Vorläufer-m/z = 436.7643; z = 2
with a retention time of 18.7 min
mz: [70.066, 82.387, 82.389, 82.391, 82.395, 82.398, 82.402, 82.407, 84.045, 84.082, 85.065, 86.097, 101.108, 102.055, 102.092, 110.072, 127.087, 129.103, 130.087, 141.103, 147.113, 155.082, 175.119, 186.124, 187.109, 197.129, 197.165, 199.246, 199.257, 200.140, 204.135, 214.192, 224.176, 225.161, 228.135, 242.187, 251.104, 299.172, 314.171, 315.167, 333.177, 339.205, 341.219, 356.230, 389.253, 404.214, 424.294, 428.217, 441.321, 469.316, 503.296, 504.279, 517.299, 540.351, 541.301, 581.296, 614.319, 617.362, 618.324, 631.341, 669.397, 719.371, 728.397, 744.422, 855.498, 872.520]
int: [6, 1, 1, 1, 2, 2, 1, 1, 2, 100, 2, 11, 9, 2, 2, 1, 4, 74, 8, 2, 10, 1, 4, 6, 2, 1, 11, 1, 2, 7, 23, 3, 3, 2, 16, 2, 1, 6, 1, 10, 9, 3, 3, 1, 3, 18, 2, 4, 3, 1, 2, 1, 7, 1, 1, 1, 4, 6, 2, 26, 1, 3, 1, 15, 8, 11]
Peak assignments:
- 84.045: imm(E-18)
- 84.082: imm(K-17)
- 86.097: imm(L/I)
- 101.108: a1
- 102.055: imm(E)
- 129.103: y1-18
- 130.087: y1-17
- 147.113: y1
- 186.124: y2-18
- 187.109: y2-17
- 204.135: y2
- 214.192: a2
- 224.176: b2-18
- 225.161: b2-17
- 242.187: b2
- 299.172: int(NIA)
- 314.171: int(IAE)
- 315.167: y3-18
- 333.177: y3
- 339.205: b3-17
- 341.219: int(INI)
- 356.230: b3
- 404.214: y4
- 428.217: int(NIAE)
- 441.321: a4
- 469.316: b4
- 517.299: y5
- 540.351: b5
- 614.319: y6-17
- 631.341: y6
- 669.397: b6
- 744.422: y7
- 872.520: p
Peptide call: KINIAEGK (prob. 99%)
Modified residues: none
Formula: C38H69N11O12
Share of listed intensity explained: 79%
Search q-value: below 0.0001
Source protein: Paraslipin (FUT82_15255, A0A0B7H044)
Position in protein: 220-227
Precursor neutral mass: 871.514 Da
Residues the ladder does not order: none

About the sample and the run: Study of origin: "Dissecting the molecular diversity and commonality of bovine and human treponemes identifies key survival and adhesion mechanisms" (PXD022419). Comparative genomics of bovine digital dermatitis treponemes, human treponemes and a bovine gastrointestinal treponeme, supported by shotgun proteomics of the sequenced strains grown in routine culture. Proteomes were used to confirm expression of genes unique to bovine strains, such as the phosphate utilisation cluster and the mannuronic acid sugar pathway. Experimental condition: organism: Treponema phagedenis; material: cell pellet. Protein cleavage by trypsin. For these measurements the instrument was Q Exactive.